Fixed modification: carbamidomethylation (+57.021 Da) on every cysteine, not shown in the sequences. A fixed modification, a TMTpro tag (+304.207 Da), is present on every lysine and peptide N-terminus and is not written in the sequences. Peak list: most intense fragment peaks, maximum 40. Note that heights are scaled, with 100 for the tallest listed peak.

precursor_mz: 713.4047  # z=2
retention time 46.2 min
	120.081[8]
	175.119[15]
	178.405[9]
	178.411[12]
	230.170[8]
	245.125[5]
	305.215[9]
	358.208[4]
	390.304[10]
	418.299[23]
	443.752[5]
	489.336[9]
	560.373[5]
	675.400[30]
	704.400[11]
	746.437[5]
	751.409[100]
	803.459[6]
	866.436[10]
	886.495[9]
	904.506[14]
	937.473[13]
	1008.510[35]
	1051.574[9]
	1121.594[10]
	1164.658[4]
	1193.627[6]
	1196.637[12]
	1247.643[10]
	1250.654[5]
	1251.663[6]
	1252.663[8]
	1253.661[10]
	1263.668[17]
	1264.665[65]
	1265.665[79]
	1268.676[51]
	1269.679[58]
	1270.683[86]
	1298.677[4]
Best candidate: LAADAGTFLSR
Probability correct: 0.99
Modifications: only the fixed ones
Elemental formula: C57[13C]7H105N15[15N]2O19
Bonds covered: 10 of 10
From protein: Endophilin-B1 (SH3GLB1, Q9Y371)
Protein positions: 11-21
Species: Homo sapiens
Measured neutral mass: 1424.795 Da
Identified fragments:
mz,ion
120.081,F immonium
175.119,y1
245.125,y2-NH3
305.215,tag ion
358.208,y3-NH3
390.304,a1
418.299,b1
489.336,b2
560.373,b3
675.400,b4
704.400,p-H2O^2
746.437,b5
751.409,y7
803.459,b6
866.436,y8
886.495,b7-H2O
904.506,b7
937.473,y9
1008.510,y10
1051.574,b8
1164.658,b9

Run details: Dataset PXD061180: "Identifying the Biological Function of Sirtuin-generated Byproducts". Organism of origin: Homo sapiens. Conditions of this sample: strain: HCT116; material: cell lysate; extract: soluble fraction after 48-58 °C heat gradient; multiplexed treatments: water control, O-acetyl-ADP-ribose, ADP-ribose, nicotinamide, NAD, AMP (1 mM each). Peptides were produced with trypsin as the protease. Instrument: Orbitrap Fusion Lumos; fragmentation: HCD.